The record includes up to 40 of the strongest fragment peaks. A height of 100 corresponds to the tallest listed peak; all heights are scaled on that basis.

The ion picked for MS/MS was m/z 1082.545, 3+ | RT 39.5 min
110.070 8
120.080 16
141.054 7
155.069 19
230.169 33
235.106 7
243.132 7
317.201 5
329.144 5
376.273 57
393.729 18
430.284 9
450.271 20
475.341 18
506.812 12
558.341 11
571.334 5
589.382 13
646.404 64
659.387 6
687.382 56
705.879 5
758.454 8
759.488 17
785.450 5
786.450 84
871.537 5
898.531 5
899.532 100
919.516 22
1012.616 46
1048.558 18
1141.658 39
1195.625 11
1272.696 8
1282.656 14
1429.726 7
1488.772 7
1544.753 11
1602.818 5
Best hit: (tmt)-SIQEVLIEMTDGGVDFSFEC(cam)IGNVK(tmt)
Reliability: 0.99
Mods: a TMT 6/10/11-plex tag on the N-terminus, carbamidomethylation on C20 and a TMT 6/10/11-plex tag on K25 | Elemental formula: C137[13C]8H231N31[15N]2O46S2 | Calculated mass: 3244.6401 Da | Matched intensity: 87% | Cleavages seen: 22 of 24 | Neutral mass: 3244.613 Da
Ions assigned:
mz,ion
120.08,Imm-F
230.17,whole tag
235.11,FS internal
243.13,IE internal
317.20,b1
329.14,DGGV internal
376.27,y1
430.28,b2
475.34,y2
558.34,b3
589.38,y3
646.40,y4
659.39,a4
687.38,b4
758.45,a5
759.49,y5
786.45,b5
871.54,a6
899.53,b6
919.52,y6
1012.62,b7
1048.56,y7
1141.66,b8
1195.63,y8
1272.70,b9
1282.66,y9
1429.73,y10
1488.77,b11
1544.75,y11
1602.82,b13

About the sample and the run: Enzyme used for proteolysis: trypsin. Fragmentation = HCD.